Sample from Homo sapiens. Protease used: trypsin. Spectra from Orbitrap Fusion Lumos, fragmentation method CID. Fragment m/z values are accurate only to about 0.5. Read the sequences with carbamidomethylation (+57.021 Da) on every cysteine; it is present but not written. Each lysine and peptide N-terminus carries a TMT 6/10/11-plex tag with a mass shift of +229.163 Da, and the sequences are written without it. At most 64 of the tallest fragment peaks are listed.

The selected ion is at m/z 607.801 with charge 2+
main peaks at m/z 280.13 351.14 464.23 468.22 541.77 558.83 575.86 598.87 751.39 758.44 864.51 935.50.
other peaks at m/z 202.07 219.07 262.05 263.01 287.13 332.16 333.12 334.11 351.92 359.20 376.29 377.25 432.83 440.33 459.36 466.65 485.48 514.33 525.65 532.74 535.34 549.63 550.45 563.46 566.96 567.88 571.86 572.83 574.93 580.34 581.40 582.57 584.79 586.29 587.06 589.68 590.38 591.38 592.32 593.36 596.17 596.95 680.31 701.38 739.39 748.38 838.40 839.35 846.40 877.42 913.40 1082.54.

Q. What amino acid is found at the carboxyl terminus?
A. N = asparagine.

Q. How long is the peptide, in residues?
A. Length: 9 residues.

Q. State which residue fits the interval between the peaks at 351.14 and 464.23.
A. It works out to 113.09, which fits leucine or isoleucine (L/I) (residue mass 113.08).

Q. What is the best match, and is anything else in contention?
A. FTDSAIAM[Oxidation]N (99%)

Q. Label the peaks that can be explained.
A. b6 = 864.51, b7 = 935.50, y3 = 351.14, b5 = 751.39, precursor-H2O++ = 598.87, y2 = 280.13, y4 = 464.23, b8 = 1082.54, b3 = 593.36, b1 = 377.25, y8 = 838.40, y3-H2O = 333.12, b4 = 680.31, y2-H2O = 262.05

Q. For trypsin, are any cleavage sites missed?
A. Missed sites: 0.

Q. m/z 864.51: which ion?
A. The ion b6 gives the peak at m/z 864.51; it corresponds to the first 6 residues (FTDSAI), charge 1+.

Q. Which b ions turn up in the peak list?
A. b1, b3, b4, b5, b6, b7 and b8.

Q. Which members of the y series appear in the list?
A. y2, y3, y4 and y8.